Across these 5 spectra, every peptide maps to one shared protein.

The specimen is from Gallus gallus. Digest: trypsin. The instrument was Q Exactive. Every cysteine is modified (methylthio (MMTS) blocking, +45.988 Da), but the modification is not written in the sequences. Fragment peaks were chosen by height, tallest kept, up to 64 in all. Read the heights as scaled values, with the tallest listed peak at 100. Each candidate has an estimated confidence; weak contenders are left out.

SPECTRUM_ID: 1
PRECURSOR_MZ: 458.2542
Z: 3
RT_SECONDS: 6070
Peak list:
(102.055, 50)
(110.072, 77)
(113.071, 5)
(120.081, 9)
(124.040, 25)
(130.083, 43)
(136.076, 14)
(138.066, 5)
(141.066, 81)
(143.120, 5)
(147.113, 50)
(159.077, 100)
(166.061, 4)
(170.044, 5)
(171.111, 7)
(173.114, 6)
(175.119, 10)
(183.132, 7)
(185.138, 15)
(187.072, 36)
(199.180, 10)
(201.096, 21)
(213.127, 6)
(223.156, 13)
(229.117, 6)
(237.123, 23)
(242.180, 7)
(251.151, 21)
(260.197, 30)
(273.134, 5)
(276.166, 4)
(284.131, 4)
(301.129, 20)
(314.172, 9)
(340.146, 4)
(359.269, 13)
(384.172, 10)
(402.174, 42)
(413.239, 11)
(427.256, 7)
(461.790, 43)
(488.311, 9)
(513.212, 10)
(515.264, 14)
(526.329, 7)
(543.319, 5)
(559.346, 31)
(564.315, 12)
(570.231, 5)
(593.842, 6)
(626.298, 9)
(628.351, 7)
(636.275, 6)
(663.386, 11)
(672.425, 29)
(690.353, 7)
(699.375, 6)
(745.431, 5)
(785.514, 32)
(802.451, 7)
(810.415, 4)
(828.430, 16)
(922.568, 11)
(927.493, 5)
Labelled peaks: y1 at 147.113, y2 at 260.197, y3 at 359.269, y4 at 488.311, y5 at 559.346, y6 at 672.425, y7 at 785.514, y8 at 922.568, y8 2+ at 461.790, y9 2+ at 543.319, y10 2+ at 593.842, b2 at 187.072, b5-H2O at 570.231, a2 at 159.077, int HL-CO at 223.156, int EV at 229.117, int HL at 251.151, int YH-CO at 273.134, int YH at 301.129, int IAE at 314.172, int TYH at 402.174, int IAEV at 413.239, int LIAE at 427.256, int TYHL at 515.264, E immonium at 102.055, H immonium at 110.072, Y immonium at 136.076
Putative peptide: GETYHLIAEVLK (prob. 0.99)

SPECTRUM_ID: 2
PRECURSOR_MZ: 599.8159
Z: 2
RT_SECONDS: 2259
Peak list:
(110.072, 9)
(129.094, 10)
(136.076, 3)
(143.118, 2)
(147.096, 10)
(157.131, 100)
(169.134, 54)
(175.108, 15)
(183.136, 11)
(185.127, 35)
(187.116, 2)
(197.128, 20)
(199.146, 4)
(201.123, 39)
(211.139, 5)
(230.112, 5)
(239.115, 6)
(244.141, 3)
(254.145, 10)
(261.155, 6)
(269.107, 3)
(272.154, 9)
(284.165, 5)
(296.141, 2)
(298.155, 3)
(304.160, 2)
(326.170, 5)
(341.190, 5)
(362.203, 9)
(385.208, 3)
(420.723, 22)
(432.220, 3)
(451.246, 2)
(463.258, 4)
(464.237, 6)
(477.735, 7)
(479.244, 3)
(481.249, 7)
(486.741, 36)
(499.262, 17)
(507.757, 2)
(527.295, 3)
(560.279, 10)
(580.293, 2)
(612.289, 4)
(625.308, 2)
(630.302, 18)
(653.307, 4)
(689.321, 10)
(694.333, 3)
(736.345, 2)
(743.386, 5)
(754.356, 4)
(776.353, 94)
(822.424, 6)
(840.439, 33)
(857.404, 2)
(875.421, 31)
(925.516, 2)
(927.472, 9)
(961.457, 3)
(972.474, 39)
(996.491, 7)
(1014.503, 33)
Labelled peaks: y2 at 261.155, y3 at 362.203, y4 at 499.262, y5 at 630.302, y6 at 743.386, y7 at 840.439, y7 2+ at 420.723, y8 at 927.472, y8 2+ at 464.237, y9 at 1014.503, y9 2+ at 507.757, b2 at 185.127, y4-H2O at 481.249, y5-H2O at 612.289, y7-H2O at 822.424, y9-H2O at 996.491, a2 at 157.131, int ISSP at 385.208, int PIMH at 479.244, int PIMHT at 580.293, int PIMHTN at 694.333, H immonium at 110.072
Putative peptide: AISSPIMHTNK (prob. 0.99)

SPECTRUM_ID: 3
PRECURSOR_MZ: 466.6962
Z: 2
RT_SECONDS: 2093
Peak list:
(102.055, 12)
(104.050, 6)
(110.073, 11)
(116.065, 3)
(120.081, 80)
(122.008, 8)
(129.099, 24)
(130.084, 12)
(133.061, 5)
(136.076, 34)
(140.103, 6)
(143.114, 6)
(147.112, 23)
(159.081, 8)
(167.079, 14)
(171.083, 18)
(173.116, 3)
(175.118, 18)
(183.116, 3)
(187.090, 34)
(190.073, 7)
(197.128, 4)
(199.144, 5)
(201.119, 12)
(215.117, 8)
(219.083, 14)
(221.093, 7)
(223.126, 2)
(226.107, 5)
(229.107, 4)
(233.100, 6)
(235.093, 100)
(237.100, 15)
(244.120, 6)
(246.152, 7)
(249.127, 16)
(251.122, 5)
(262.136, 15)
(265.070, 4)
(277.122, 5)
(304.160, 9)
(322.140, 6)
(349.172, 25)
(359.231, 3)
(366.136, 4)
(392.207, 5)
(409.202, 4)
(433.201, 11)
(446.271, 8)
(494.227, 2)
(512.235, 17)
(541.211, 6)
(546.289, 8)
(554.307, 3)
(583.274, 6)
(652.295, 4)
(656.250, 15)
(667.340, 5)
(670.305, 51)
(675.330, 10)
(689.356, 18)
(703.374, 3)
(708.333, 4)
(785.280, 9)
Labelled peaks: y1 at 147.112, y2 at 262.136, y3 at 349.172, y4 at 512.235, y5 at 583.274, y6 at 670.305, y1-NH3 at 130.084, y4-H2O at 494.227, y6-H2O at 652.295, a1 at 122.008, a2 at 235.093, int SAY at 322.140, Y immonium at 136.076
Putative peptide: CISAYSDK (prob. 0.99)

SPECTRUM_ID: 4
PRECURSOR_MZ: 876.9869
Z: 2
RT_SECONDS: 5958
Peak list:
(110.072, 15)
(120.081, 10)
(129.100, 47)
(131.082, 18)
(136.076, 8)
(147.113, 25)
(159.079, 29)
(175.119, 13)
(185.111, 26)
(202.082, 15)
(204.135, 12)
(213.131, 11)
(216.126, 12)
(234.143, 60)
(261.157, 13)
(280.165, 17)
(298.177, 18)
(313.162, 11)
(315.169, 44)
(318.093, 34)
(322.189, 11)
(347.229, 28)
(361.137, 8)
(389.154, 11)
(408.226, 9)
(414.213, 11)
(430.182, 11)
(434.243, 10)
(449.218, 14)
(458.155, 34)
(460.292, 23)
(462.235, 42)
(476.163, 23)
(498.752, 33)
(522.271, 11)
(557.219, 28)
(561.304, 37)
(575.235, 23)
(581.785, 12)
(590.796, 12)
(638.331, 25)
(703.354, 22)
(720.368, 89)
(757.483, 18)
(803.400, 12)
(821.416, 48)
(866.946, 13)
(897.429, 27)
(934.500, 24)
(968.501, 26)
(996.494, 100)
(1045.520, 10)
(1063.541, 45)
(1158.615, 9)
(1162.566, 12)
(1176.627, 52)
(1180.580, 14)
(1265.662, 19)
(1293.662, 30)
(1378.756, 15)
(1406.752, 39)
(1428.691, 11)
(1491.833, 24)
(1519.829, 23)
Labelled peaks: y1 at 147.113, y2 at 234.143, y3 at 347.229, y7 at 757.483, b4 at 414.213, b9 at 897.429, b9 2+ at 449.218, b10 at 996.494, b10 2+ at 498.752, b12 at 1180.580, b12 2+ at 590.796, b13 at 1293.662, b14 at 1406.752, b15 at 1519.829, b12-H2O at 1162.566, b12-H2O 2+ at 581.785, b13-H2O 2+ at 638.331, a10 at 968.501, a13 at 1265.662, a14 at 1378.756, a15 at 1491.833, int PSI-H2O at 280.165, int PSI at 298.177
Putative peptide: AGERPPSAMVPSILISK (prob. 0.99)

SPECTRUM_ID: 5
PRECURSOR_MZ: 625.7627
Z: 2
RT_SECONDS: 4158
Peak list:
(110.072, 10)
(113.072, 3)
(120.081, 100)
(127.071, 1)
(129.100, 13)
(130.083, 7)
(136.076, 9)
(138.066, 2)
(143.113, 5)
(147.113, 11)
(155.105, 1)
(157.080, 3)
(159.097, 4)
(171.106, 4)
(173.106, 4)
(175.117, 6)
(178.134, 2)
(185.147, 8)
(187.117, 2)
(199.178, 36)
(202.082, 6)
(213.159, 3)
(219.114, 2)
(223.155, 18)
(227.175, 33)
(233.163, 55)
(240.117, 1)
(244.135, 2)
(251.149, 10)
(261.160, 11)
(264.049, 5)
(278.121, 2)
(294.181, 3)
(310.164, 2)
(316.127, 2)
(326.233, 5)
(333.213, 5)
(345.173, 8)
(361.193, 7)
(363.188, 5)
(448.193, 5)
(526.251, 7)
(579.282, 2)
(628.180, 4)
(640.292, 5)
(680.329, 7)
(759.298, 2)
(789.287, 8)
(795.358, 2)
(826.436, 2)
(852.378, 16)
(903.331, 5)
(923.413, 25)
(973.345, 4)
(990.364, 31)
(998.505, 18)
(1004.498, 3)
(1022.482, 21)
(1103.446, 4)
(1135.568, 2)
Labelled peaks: y1 at 147.113, y3 at 363.188, y4 at 526.251, y5 at 640.292, y6 at 789.287, y7 at 903.331, y8 at 990.364, y9 at 1103.446, b2 at 261.160, y3-H2O at 345.173, y8-NH3 at 973.345, a2 at 233.163, int SN at 202.082, int NC at 264.049, F immonium at 120.081, Y immonium at 136.076
Putative peptide: FLSNCNYESK (prob. 0.99)
Likely co-fragmented peptide: ILVAGDTMDSVK, 2+, precursor 624.83. Ions: b2 at 227.175, y3 at 333.213, y5 at 579.282, y6 at 680.329, y7 at 795.358, y8 at 852.378, y9 at 923.413, y10 at 1022.482, y11 at 1135.568

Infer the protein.
Glutathione hydrolase (GGT5, A0A8V1AD56).

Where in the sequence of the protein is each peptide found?
GETYHLIAEVLK (426-437), FLSNCNYESK (490-499), AGERPPSAMVPSILISK (553-569), AISSPIMHTNK (605-615), CISAYSDK (658-665).

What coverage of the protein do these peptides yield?
They cover 58 of 674 residues (9%).